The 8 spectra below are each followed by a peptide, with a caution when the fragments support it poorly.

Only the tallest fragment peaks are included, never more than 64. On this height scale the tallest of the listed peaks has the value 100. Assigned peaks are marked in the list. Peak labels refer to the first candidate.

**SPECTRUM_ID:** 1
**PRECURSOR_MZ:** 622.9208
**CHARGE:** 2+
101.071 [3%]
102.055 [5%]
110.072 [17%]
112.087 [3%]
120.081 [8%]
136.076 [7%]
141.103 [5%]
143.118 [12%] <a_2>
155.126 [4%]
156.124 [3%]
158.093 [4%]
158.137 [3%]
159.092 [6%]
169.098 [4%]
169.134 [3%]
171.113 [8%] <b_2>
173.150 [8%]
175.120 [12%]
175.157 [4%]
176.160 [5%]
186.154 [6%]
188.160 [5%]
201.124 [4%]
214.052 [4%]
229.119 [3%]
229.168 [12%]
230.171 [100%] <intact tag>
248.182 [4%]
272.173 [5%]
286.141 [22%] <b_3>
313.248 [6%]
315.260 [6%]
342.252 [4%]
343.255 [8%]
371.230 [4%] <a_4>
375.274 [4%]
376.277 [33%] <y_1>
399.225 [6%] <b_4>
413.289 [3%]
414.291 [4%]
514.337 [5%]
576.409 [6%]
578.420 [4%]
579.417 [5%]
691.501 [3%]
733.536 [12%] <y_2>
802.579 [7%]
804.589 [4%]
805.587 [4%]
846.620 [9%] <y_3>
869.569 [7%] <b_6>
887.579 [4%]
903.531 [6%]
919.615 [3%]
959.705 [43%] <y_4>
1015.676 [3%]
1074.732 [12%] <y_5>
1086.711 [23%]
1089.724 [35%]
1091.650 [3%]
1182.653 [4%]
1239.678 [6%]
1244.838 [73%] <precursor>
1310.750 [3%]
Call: GIDLLK(tmt)K(tmt)
Probability: 0.50
Next best: GLDLLK(tmt)K(tmt) (0.50)
Measured neutral mass: 1243.827 Da

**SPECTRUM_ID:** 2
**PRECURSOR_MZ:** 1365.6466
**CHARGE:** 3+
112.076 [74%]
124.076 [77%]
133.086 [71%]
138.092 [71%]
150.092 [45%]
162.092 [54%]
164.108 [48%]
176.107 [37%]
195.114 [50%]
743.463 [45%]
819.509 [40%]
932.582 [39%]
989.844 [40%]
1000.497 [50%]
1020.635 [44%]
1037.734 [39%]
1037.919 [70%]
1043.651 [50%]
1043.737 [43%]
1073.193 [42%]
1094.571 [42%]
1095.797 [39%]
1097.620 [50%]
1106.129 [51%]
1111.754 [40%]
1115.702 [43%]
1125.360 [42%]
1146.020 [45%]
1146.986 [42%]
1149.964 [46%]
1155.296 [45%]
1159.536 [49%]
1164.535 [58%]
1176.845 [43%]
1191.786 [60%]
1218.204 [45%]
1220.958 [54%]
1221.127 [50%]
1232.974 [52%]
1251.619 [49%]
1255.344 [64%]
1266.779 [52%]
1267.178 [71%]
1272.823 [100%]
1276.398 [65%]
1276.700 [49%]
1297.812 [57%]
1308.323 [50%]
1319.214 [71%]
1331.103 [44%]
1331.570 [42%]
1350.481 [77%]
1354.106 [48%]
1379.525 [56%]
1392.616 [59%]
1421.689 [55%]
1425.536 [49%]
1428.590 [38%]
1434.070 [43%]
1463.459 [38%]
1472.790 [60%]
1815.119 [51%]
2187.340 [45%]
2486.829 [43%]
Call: (tmt)-EASGEAEAEAEEADSGPVPGGERPAGEGQGEPTSRPK(tmt) via the M+1 peak
Probability: 0.50
Next best: (tmt)-ANHSLDVSFYFRTSAPSGVFLENM(ox)GGPYC(cam)QWRR (0.15); (tmt)-EASGEAEAEAEEADSGPVPGGERPAGEGQ(deam)GEPTSRPK(tmt) (0.10)
Measured neutral mass: 4093.918 Da (M+1 peak)

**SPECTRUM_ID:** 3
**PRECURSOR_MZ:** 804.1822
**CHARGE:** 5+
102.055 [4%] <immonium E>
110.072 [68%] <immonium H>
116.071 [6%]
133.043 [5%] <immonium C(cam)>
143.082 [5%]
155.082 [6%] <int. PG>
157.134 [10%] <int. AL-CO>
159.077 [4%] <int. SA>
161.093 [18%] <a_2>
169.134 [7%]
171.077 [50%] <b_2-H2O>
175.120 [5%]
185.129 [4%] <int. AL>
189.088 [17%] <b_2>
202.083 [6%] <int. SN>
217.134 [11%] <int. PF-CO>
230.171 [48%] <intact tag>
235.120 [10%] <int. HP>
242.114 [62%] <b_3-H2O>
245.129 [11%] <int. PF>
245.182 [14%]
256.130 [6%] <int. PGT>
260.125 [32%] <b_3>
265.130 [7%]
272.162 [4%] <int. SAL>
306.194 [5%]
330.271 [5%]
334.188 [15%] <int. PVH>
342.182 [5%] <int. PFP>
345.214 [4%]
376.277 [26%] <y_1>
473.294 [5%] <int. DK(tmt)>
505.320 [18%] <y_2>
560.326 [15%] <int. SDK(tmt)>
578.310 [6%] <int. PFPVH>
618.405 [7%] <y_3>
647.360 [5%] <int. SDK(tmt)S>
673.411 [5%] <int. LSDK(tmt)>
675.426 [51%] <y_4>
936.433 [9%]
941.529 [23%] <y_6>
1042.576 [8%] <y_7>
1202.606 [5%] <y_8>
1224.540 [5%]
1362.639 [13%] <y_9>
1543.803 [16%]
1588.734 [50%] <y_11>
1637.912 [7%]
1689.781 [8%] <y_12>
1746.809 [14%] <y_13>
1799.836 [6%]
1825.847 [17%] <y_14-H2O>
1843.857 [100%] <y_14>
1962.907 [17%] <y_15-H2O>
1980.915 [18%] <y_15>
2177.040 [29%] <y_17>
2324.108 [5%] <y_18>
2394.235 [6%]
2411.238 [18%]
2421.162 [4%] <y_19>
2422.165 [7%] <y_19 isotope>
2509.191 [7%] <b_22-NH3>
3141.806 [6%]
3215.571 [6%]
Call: TSALSDK(tmt)SC(cam)ESNSPFPVHPGTPEC(cam)C(cam)THEGLEK(tmt)
Probability: 0.99
Modifications: a TMT 6/10/11-plex tag on K7, carbamidomethylation on C9, carbamidomethylation on C24, carbamidomethylation on C25 and a TMT 6/10/11-plex tag on K32 | Elemental formula: C163[13C]8H268N44[15N]2O59S3 | Mass error: -0.2 ppm | Share of listed intensity explained: 86% | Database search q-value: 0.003 | Measured neutral mass: 4015.875 Da

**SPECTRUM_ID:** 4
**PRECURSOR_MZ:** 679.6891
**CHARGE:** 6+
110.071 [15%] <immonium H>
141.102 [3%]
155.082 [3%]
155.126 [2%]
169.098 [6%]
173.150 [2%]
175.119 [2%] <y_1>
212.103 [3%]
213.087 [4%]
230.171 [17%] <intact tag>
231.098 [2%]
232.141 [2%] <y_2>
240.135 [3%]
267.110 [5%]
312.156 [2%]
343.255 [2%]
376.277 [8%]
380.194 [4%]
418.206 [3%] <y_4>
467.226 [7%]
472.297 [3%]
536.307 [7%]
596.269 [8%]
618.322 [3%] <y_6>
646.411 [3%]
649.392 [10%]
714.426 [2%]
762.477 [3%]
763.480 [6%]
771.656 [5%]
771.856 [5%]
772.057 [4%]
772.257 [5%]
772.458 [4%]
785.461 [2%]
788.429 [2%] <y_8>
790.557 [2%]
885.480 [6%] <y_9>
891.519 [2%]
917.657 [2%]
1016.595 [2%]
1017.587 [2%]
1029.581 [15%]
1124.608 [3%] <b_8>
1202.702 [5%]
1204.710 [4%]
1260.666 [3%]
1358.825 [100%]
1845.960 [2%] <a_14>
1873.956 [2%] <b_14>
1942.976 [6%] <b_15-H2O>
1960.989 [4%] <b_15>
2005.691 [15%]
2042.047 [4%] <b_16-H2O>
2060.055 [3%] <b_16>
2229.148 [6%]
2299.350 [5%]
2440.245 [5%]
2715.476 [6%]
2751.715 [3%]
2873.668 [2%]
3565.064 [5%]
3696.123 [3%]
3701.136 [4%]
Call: (tmt)-SLPQGHFQERPETHSVPAPGGPAAQAAPAAPGLSLGEGR via the M+1 peak
Probability: 0.90
Modifications: a TMT 6/10/11-plex tag on the N-terminus | Elemental formula: C175[13C]4H280N53[15N]O55 | Share of listed intensity explained: 19% | Measured neutral mass: 4072.091 Da (M+1 peak)

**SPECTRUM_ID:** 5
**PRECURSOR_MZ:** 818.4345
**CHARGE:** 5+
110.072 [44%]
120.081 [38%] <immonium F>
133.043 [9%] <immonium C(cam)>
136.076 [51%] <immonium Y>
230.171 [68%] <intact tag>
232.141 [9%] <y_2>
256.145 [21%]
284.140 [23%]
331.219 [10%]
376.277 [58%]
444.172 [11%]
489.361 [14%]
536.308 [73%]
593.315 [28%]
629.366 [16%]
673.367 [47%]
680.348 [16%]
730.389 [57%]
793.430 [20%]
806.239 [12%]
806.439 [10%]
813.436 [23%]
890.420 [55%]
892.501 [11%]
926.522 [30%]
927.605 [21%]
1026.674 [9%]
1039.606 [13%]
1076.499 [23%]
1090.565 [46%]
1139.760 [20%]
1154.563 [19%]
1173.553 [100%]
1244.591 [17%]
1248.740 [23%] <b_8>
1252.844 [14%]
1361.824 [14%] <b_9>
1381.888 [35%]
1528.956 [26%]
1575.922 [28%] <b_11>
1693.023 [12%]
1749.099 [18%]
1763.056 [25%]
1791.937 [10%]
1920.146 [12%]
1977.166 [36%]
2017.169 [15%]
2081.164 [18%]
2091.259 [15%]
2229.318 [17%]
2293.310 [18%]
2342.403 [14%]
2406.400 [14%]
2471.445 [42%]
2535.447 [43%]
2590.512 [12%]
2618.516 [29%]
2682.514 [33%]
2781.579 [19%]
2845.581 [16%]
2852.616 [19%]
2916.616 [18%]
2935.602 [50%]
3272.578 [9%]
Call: (tmt)-FLK(tmt)SGDAAIVDM(ox)VPGK(tmt)PMC(cam)VESFSDYPPLGR via the M+1 peak
Probability: 0.15
Next best: (tmt)-TLC(cam)GDVLLTAAFVSYVGPFTRQYRQELVHC(cam)K(tmt) via the M+1 peak (0.15); (tmt)-FLK(tmt)SGDAAIVDMVPGK(tmt)PM(ox)C(cam)VESFSDYPPLGR via the M+1 peak (0.15)
Measured neutral mass: 4087.136 Da (M+1 peak)

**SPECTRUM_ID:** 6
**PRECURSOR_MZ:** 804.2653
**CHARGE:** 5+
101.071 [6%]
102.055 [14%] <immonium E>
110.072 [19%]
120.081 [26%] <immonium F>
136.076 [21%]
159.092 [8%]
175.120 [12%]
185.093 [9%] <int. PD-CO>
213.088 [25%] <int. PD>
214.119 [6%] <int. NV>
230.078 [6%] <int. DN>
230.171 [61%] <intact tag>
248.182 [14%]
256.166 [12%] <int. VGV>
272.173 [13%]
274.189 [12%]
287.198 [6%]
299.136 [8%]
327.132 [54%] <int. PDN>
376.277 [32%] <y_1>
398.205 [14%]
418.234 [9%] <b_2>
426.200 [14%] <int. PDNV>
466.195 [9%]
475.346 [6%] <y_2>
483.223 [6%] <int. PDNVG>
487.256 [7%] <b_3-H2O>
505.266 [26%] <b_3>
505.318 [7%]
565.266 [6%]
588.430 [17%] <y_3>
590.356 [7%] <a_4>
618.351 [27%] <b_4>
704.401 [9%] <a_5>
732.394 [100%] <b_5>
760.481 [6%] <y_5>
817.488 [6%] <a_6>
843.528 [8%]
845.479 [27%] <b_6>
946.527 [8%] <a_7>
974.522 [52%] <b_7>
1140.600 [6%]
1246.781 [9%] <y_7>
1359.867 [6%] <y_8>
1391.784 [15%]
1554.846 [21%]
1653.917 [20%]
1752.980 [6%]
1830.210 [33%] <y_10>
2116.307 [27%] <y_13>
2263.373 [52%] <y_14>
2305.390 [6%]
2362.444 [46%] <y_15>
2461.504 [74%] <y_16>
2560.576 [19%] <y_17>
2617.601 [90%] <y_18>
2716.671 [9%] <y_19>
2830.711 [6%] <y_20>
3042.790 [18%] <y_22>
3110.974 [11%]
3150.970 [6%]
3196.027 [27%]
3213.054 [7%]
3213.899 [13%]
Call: (tmt)-GMSLNLEPDNVGVVVFGNDK(tmt)LIK(tmt)EGDIVK(tmt) via the M+1 peak
Probability: 0.99
Modifications: a TMT 6/10/11-plex tag on the N-terminus, a TMT 6/10/11-plex tag on K20, a TMT 6/10/11-plex tag on K23 and a TMT 6/10/11-plex tag on K29 | Elemental formula: C169[13C]16H307N39[15N]4O52S | Share of listed intensity explained: 76% | Measured neutral mass: 4016.290 Da (M+1 peak)

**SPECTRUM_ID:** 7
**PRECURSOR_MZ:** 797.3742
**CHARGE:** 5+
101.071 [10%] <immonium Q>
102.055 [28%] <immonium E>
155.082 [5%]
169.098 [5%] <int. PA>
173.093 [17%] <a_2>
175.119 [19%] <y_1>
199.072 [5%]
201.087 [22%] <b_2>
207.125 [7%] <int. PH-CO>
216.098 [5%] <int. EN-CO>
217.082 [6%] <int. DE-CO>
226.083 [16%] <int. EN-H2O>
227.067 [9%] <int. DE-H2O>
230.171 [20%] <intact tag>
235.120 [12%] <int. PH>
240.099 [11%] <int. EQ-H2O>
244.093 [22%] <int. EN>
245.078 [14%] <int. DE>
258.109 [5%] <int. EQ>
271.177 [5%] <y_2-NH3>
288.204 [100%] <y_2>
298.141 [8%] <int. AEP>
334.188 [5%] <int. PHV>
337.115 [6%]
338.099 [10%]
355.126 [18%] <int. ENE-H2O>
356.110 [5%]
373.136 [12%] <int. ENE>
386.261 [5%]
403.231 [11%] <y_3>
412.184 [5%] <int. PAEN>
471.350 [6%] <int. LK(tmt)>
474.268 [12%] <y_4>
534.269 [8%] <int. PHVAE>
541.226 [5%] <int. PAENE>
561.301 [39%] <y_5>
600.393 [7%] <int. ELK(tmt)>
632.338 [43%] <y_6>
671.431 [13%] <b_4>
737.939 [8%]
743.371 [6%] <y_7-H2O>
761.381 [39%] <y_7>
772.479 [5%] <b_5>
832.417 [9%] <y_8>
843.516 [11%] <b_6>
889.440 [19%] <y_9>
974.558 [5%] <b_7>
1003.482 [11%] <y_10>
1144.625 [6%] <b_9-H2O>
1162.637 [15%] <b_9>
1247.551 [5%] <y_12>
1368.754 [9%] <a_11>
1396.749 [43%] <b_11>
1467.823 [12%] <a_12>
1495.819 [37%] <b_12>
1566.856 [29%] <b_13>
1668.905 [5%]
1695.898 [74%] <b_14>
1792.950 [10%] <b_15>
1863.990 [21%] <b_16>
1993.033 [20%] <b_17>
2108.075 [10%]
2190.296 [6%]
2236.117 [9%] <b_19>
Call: AELK(tmt)TAMSTPHVAEPAENEQDEQDENGAEASADLR
Probability: 0.99
Modifications: a TMT 6/10/11-plex tag on K4 | Elemental formula: C160[13C]4H261N46[15N]O66S | Mass error: +0.2 ppm | Share of listed intensity explained: 93% | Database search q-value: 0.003 | Measured neutral mass: 3981.835 Da

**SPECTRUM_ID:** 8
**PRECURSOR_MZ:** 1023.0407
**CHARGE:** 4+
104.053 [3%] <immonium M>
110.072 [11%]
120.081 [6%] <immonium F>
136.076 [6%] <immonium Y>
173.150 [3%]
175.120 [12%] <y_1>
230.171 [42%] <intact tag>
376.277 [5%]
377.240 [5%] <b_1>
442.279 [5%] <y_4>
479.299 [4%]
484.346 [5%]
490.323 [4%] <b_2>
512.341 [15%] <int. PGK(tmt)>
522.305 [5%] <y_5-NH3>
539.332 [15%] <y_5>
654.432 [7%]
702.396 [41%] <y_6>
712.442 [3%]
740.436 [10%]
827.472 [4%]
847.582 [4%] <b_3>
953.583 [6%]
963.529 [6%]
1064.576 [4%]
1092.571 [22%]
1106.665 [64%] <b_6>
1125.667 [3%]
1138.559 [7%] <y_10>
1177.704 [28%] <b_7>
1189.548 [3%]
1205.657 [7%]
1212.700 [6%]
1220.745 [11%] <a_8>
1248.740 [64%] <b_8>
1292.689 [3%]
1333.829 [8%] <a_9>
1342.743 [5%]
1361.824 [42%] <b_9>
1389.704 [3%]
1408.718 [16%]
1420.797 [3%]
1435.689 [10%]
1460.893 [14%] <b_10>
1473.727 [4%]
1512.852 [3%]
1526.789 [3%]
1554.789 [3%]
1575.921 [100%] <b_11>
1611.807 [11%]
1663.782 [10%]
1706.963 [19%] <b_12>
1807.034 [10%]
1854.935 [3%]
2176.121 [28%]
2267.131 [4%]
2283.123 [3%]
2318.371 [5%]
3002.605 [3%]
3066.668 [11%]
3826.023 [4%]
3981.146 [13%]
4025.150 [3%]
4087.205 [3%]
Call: (tmt)-FLK(tmt)SGDAAIVDMVPGK(tmt)PM(ox)C(cam)VESFSDYPPLGR via the M+2 peak
Probability: 0.80
Next best: (tmt)-FLK(tmt)SGDAAIVDMVP(ox)GK(tmt)PMC(cam)VESFSDYPPLGR via the M+2 peak (0.15)
Measured neutral mass: 4088.134 Da (M+2 peak)

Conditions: Species of origin: Homo sapiens. Protease used: trypsin. MS instrument: Q Exactive HF-X. Peaks come from MaxQuant's processed lists, in which most multiply charged fragments are given as 1+.